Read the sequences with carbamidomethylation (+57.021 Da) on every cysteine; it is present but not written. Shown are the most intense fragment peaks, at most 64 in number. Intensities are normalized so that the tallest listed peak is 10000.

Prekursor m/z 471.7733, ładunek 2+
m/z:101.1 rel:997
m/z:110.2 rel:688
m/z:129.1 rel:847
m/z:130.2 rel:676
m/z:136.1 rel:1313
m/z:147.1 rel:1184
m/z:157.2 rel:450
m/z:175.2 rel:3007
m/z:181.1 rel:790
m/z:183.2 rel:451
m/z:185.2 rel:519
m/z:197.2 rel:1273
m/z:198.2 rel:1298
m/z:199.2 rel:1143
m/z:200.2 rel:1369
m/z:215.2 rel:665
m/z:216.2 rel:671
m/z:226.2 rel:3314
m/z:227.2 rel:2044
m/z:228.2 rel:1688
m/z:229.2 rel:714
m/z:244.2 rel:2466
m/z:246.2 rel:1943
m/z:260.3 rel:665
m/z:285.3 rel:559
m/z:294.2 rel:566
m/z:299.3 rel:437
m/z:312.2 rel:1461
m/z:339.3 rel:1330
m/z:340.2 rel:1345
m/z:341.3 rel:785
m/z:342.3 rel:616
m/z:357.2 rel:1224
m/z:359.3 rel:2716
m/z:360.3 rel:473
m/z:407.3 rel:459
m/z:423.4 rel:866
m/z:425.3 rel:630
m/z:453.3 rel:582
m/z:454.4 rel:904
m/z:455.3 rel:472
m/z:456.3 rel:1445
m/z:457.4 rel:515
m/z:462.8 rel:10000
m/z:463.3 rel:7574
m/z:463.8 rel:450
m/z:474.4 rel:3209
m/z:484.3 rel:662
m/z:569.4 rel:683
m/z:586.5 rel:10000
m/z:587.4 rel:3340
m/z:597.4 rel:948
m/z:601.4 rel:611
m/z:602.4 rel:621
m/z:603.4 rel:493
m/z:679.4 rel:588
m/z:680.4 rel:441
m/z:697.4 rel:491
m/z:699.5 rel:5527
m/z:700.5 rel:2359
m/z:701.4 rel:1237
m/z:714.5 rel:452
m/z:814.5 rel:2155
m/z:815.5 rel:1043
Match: QDIINLAR
How sure: very high, 99%
Could also be: none in contention
Mods: none
Theoretical neutral mass: 941.5294 Da
Bond coverage: 6 of 7
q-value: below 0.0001
Protein: Pyridoxal-5'-phosphate-dependent protein beta subunit (Nmar_1517, A9A4V9)
Neutral mass: 941.532 Da
Order taken from the database: I4-N5
Interpreted peaks:
m/z:101.1 rel:997 assignment:a1
m/z:110.2 rel:688 assignment:unassigned
m/z:129.1 rel:847 assignment:unassigned
m/z:130.2 rel:676 assignment:unassigned
m/z:136.1 rel:1313 assignment:unassigned
m/z:147.1 rel:1184 assignment:unassigned
m/z:157.2 rel:450 assignment:y1-H2O
m/z:175.2 rel:3007 assignment:y1
m/z:181.1 rel:790 assignment:unassigned
m/z:183.2 rel:451 assignment:unassigned
m/z:185.2 rel:519 assignment:unassigned
m/z:197.2 rel:1273 assignment:unassigned
m/z:198.2 rel:1298 assignment:unassigned
m/z:199.2 rel:1143 assignment:unassigned
m/z:200.2 rel:1369 assignment:unassigned
m/z:215.2 rel:665 assignment:unassigned
m/z:216.2 rel:671 assignment:a2
m/z:226.2 rel:3314 assignment:b2-H2O
m/z:227.2 rel:2044 assignment:unassigned
m/z:228.2 rel:1688 assignment:unassigned
m/z:229.2 rel:714 assignment:unassigned
m/z:244.2 rel:2466 assignment:b2
m/z:246.2 rel:1943 assignment:y2
m/z:260.3 rel:665 assignment:unassigned
m/z:285.3 rel:559 assignment:unassigned
m/z:294.2 rel:566 assignment:unassigned
m/z:299.3 rel:437 assignment:unassigned
m/z:312.2 rel:1461 assignment:unassigned
m/z:339.3 rel:1330 assignment:b3-H2O
m/z:340.2 rel:1345 assignment:b3-NH3
m/z:341.3 rel:785 assignment:unassigned
m/z:342.3 rel:616 assignment:unassigned
m/z:357.2 rel:1224 assignment:b3
m/z:359.3 rel:2716 assignment:y3
m/z:360.3 rel:473 assignment:y3 isotope
m/z:407.3 rel:459 assignment:unassigned
m/z:423.4 rel:866 assignment:unassigned
m/z:425.3 rel:630 assignment:unassigned
m/z:453.3 rel:582 assignment:b4-NH3
m/z:454.4 rel:904 assignment:unassigned
m/z:455.3 rel:472 assignment:unassigned
m/z:456.3 rel:1445 assignment:y4-NH3
m/z:457.4 rel:515 assignment:y4-NH3 isotope
m/z:462.8 rel:10000 assignment:p-H2O(2+)
m/z:463.3 rel:7574 assignment:unassigned
m/z:463.8 rel:450 assignment:unassigned
m/z:474.4 rel:3209 assignment:unassigned
m/z:484.3 rel:662 assignment:unassigned
m/z:569.4 rel:683 assignment:y5-NH3
m/z:586.5 rel:10000 assignment:y5
m/z:587.4 rel:3340 assignment:y5 isotope
m/z:597.4 rel:948 assignment:unassigned
m/z:601.4 rel:611 assignment:unassigned
m/z:602.4 rel:621 assignment:unassigned
m/z:603.4 rel:493 assignment:unassigned
m/z:679.4 rel:588 assignment:b6-H2O
m/z:680.4 rel:441 assignment:unassigned
m/z:697.4 rel:491 assignment:b6
m/z:699.5 rel:5527 assignment:y6
m/z:700.5 rel:2359 assignment:y6 isotope
m/z:701.4 rel:1237 assignment:unassigned
m/z:714.5 rel:452 assignment:unassigned
m/z:814.5 rel:2155 assignment:y7
m/z:815.5 rel:1043 assignment:y7 isotope

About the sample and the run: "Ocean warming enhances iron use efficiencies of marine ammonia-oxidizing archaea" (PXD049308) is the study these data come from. Sample organism: Nitrosopumilus maritimus SCM1. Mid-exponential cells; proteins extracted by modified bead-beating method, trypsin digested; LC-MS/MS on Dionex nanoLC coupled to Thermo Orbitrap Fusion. Experimental condition: strain: SCM1; material: whole cells; medium: trace metal clean medium with 1 mM ammonia. The peptides result from digestion with trypsin. Analysis was carried out on Orbitrap Fusion. Fragment tolerance: 0.5 m/z.